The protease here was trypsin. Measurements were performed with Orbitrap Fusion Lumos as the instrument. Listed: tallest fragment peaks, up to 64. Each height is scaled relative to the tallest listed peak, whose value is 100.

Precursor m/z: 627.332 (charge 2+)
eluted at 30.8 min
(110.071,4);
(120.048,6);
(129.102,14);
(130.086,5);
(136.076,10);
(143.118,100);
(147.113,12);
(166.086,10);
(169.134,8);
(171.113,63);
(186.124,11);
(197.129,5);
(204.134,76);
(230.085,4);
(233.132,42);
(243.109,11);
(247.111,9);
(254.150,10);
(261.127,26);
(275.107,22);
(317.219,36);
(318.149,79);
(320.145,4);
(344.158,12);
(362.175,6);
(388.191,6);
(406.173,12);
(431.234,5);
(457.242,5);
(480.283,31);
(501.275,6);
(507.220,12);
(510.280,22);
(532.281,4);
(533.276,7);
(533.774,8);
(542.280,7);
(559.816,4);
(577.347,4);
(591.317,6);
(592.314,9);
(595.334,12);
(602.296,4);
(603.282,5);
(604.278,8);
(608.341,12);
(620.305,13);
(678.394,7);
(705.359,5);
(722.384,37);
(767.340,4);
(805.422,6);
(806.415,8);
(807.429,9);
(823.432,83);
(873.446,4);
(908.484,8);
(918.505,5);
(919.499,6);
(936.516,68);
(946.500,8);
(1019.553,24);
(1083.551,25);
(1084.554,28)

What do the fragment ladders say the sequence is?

Given a precursor m/z of 627.332 and a charge of 2+, the neutral mass equals 1252.649 Da.

Beginning at water plus a proton (19.018), read the y ions from the C-terminus:
y1 147.113: +128.095 = K
y2 204.134: +57.021 = G
y3 317.219: +113.085 = L/I
y4 480.283: +163.064 = Y
y5 608.341: +128.058 = Q
y6 722.384: +114.043 = N
y7 823.432: +101.048 = T
y8 936.516: +113.084 = L/I
y9 1083.551: +147.035 = M(+15.99)
Subtract the last y ion from the whole peptide (MH+): 170.11 = a gap consistent with A + V, or G + L/I

The b-ion series, read from the N-terminus, with a start of 1.007 (one proton):
b2 171.113: +170.106 = a gap consistent with A + V, or G + L/I
b3 318.149: +147.036 = M(+15.99)
b4 431.234: +113.085 = L/I
b5 532.281: +101.047 = T

Sequence with mass gaps: <gap 170.106>M[Oxidation]LTNQYLGK. Each L may be isoleucine.

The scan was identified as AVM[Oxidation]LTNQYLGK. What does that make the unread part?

The gap of 170.106 is AV, calculated 170.106.
Its calculated mass is 1252.649 Da, and the precursor gives 1252.649.

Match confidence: 0.99
Ions assigned: {"y1-H2O+": 129.102, "y1-NH3+": 130.086, "immonium Y": 136.076, "a2+": 143.118, "y1+": 147.113, "b2+": 171.113, "y2-H2O+": 186.124, "y2+": 204.134, "int M[Oxidation]L-CO": 233.132, "int NQ": 243.109, "int VM[Oxidation]": 247.111, "b3-CH4SO+": 254.150, "int M[Oxidation]L": 261.127, "y3+": 317.219, "b3+": 318.149, "int TNQ": 344.158, "int M[Oxidation]LT": 362.175, "int NQY": 406.173, "b4+": 431.234, "int LTNQ": 457.242, "y4+": 480.283, "int TNQY": 507.220, "y9-CH4SO++": 510.280, "b5+": 532.281, "y9-H2O++": 533.276, "y9-H2O++ isotope": 533.774, "y9++": 542.280, "y5-NH3+": 591.317, "parent-CH4SO++": 595.334, "y5+": 608.341, "y6-NH3+": 705.359, "y6+": 722.384, "y7-H2O+": 805.422, "y7+": 823.432, "b8-CH4SO+": 873.446, "y8-H2O+": 918.505, "y8+": 936.516, "y9-CH4SO+": 1019.553, "y9+": 1083.551, "y9+ isotope": 1084.554}